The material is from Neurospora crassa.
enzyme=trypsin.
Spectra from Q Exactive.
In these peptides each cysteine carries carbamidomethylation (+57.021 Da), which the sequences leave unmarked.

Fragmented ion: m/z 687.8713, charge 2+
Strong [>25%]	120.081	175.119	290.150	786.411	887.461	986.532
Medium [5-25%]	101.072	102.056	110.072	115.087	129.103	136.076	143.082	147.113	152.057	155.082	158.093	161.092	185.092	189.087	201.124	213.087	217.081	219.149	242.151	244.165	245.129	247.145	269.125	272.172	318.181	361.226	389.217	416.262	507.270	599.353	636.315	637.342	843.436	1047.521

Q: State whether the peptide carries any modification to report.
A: Negative.

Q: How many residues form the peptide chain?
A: 13 residues in total.

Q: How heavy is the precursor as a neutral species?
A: It is 1373.728 Da, since (m/z − 1.00728) × 2 gives that value.

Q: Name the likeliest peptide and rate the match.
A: AAFVVTPGSEQIR [high]

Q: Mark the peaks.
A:
175.119  y1+
416.262  y3+
786.411  y7+
887.461  y8+
986.532  y9+
143.082  b2+
290.150  b3+
389.217  b4+
158.093  y1-NH3+
115.087  a2+
361.226  a4+
155.082  int. PG
189.087  int. SE-CO
201.124  int. VT
217.081  int. SE
219.149  int. FV-CO
242.151  int. QI
247.145  int. FV
318.181  int. AFV
101.072  Q immonium
102.056  E immonium
120.081  F immonium

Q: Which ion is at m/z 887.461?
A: Ion: y8+. m/z: 887.461. Corresponds to the last 8 residues (TPGSEQIR), charge 1+.

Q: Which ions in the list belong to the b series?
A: b2, b3 and b4.

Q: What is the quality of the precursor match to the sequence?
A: m/z (calc) = 687.8724; error = -1.6 ppm.

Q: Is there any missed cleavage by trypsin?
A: It has none.